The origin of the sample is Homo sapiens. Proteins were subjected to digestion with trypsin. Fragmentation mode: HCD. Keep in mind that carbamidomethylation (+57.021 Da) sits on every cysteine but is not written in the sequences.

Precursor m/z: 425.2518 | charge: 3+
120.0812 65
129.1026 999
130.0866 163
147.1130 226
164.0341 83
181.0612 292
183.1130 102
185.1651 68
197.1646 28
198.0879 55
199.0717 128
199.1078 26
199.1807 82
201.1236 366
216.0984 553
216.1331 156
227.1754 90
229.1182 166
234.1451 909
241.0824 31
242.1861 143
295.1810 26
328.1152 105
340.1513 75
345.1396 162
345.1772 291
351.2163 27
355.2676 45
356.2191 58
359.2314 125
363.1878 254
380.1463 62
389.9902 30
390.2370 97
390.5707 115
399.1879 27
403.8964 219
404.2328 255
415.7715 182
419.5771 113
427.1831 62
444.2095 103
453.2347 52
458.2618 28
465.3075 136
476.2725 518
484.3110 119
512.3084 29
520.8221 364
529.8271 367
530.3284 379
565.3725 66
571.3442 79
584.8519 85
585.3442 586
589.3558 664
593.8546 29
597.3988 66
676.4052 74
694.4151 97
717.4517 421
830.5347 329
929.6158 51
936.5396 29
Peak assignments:
ion	m/z
y1-H2O	129.1026
y1-NH3	130.0866
y1	147.1130
b2-H2O	198.0879
b2-NH3	199.0717
int(LL-CO)	199.1807
int(EV-CO)	201.1236
b2	216.0984
y2-H2O	216.1331
int(LL)	227.1754
int(EV)	229.1182
y2	234.1451
int(LK)	242.1861
y5++	295.1810
b3-NH3	328.1152
b3	345.1396
y3-H2O	345.1772
int(LLE)	356.2191
y6++	359.2314
y3	363.1878
y7++	415.7715
parent-NH3+++	419.5771
b4-NH3	427.1831
b4	444.2095
y4-H2O	458.2618
y8++	465.3075
y4	476.2725
int(KLLE)	484.3110
y9-H2O++	520.8221
y9++	529.8271
y9++ iso1	530.3284
y5-H2O	571.3442
y10-H2O++	584.8519
y10-NH3++	585.3442
y5	589.3558
y10++	593.8546
y6	717.4517
y7	830.5347
Shortlist:
#1 SQEVLKLLESK	99%
PTMs: none | Elemental formula: C56H100N14O19 | Precursor error: +3.6 ppm | Bonds covered: 10 of 10 | Measured neutral mass: 1272.734 Da | Order taken from the database: none